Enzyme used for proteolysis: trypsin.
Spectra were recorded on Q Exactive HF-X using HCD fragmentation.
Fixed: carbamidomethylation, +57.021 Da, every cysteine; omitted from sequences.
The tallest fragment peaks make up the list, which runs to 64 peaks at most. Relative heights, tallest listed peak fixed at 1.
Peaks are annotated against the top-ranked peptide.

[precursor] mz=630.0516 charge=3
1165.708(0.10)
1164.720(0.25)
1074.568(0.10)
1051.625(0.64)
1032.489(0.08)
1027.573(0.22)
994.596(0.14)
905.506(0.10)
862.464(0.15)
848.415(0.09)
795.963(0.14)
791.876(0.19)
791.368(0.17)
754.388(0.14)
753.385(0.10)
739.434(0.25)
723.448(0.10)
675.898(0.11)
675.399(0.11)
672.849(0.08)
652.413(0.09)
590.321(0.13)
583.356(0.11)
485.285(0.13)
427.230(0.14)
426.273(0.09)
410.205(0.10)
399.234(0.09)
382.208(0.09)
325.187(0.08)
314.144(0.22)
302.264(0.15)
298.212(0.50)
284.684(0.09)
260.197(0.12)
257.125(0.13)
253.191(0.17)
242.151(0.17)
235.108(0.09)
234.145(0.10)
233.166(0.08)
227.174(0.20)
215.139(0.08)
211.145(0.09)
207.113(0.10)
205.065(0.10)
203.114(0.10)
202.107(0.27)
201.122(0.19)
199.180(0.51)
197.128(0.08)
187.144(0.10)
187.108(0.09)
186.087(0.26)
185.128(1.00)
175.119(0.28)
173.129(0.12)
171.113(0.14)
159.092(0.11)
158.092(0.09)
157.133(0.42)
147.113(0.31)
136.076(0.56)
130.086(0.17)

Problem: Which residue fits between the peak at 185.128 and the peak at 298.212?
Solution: The gap is 113.084, which matches leucine or isoleucine (L/I), residue mass 113.084.

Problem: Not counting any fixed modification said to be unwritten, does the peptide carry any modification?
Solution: No reportable modification.

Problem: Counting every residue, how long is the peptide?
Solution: Residue count: 20.

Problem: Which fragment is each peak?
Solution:
| m/z | ion |
|---|---|
| 147.11 | y1 +K |
| 260.20 | y2 +L |
| 652.41 | y6 |
| 723.45 | y7 +A |
| 994.60 | y10 +GTL |
| 1051.63 | y11 +G |
| 1164.72 | y12 +I |
| 675.40 | y14(2+) +GQ |
| 739.43 | y16(2+) +GA |
| 795.96 | y17(2+) +I |
| 185.13 | b2 +IA |
| 298.21 | b3 +L |
| 1165.71 | b13 |
| 130.09 | y1-17 |
| 157.13 | a2 |
| 186.09 | GAG internal |
| 242.15 | IGA internal |
| 257.13 | AGQ internal |
| 314.14 | GAGQ internal |
| 675.90 | y14(2+) 13C |

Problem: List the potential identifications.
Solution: IALIGAGQIGGTLAHLAALK
Reliability: very strong

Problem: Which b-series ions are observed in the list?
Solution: b2, b3 and b13.